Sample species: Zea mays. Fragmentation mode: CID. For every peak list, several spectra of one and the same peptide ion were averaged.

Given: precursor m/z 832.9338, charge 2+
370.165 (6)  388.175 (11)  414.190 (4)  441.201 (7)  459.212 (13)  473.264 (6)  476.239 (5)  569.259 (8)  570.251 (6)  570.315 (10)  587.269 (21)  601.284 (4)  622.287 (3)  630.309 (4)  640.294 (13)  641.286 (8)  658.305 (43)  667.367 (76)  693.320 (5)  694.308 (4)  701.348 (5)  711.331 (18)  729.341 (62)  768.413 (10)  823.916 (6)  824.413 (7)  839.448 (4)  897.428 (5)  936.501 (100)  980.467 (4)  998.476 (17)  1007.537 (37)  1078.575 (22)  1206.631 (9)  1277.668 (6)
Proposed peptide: ASSAAAQAAPATPPPATGK
ID confidence: 99%
Modifications: none; Molecular formula: C71H117N21O25; Cleavages seen: 10 of 18; Protein: ATP synthase subunit beta, mitochondrial (ATPB, P19023); Protein's organism: Zea mays
Peaks accounted for: 473.264 is y5, 570.315 is y6, 667.367 is y7, 768.413 is y8, 839.448 is y9, 936.501 is y10, 1007.537 is y11, 1078.575 is y12, 1206.631 is y13, 1277.668 is y14, 388.175 is b5, 459.212 is b6, 587.269 is b7, 658.305 is b8, 729.341 is b9, 897.428 is b11, 998.476 is b12, 370.165 is b5-18, 441.201 is b6-18, 569.259 is b7-18, 640.294 is b8-18, 711.331 is b9-18, 980.467 is b12-18, 630.309 is a8, 701.348 is a9, 823.916 is precursor-18^2+, 824.413 is precursor-17^2+, 641.286 is b8-18 M+1